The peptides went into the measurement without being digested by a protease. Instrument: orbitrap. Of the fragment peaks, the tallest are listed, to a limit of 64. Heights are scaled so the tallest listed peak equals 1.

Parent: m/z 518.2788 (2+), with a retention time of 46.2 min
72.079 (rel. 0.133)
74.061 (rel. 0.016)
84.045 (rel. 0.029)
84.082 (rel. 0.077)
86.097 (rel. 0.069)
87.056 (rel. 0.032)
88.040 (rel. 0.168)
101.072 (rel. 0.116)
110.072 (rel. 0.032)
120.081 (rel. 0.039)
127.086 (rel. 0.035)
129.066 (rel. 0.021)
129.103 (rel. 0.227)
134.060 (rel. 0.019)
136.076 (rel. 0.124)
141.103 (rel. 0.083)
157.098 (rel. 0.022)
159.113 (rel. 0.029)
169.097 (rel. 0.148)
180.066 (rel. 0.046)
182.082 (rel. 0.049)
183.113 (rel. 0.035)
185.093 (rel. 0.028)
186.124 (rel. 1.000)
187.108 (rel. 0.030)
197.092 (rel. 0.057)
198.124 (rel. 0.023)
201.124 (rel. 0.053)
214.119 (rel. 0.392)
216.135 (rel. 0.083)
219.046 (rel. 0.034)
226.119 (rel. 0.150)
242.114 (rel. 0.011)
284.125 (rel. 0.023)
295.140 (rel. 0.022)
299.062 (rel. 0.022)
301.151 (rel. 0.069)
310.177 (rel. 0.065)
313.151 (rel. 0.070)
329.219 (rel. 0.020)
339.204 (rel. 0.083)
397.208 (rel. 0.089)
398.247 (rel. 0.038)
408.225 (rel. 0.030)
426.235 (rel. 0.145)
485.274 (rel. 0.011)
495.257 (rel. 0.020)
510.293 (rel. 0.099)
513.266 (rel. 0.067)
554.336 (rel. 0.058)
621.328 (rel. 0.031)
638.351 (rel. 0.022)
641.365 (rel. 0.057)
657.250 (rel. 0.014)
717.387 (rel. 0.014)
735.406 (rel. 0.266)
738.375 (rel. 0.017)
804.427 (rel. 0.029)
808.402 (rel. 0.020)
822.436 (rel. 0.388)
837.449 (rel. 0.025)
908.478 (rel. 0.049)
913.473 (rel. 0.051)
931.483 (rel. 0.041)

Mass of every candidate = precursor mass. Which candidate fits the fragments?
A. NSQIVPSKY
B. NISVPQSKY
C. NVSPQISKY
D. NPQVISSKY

C - NVSPQISKY.

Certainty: confident, 99%
Assignments: 182.082 = y1, 310.177 = y2, 397.208 = y3, 510.293 = y4, 638.351 = y5, 735.406 = y6, 822.436 = y7, 214.119 = b2, 301.151 = b3, 717.387 = y6-H2O, 804.427 = y7-H2O, 197.092 = b2-NH3, 284.125 = b3-NH3, 837.449 = b8-NH3, 87.056 = a1, 186.124 = a2, 157.098 = internal-SP-CO, 159.113 = internal-VS-CO, 169.097 = internal-VS-H2O, 183.113 = internal-IS-H2O, 185.093 = internal-SP, 187.108 = internal-VS, 198.124 = internal-PQ-CO, 201.124 = internal-IS, 216.135 = internal-SK, 226.119 = internal-PQ, 295.140 = internal-SPQ-H2O, 313.151 = internal-SPQ, 329.219 = internal-ISK, 339.204 = internal-PQI, 426.235 = internal-SPQI, 72.079 = imm. V, 84.045 = imm. Q-NH3, 84.082 = imm. K-NH3, 86.097 = imm. L/I, 101.072 = imm. Q, 136.076 = imm. Y